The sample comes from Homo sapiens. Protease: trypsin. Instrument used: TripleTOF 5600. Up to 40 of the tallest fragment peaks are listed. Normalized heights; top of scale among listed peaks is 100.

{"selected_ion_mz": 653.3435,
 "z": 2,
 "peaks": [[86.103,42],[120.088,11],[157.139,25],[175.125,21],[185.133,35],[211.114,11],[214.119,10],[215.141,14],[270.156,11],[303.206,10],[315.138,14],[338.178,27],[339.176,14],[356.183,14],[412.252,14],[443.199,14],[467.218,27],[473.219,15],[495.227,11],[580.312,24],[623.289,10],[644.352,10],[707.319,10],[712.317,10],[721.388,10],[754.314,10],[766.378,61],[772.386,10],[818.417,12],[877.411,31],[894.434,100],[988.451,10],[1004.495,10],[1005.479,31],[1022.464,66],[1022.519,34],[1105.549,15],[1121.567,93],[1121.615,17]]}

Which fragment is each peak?
m/z 338.178: y2
m/z 412.252: b4
m/z 443.199: internal QQW
m/z 467.218: y3
m/z 580.312: y4
m/z 644.352: p-H2O 2+
m/z 766.378: y5
m/z 877.411: y6-NH3
m/z 894.434: y6
m/z 1004.495: y7-H2O
m/z 1005.479: y7-NH3
m/z 1121.567: y8

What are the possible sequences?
{"AIVQQWLEYR": "99%"}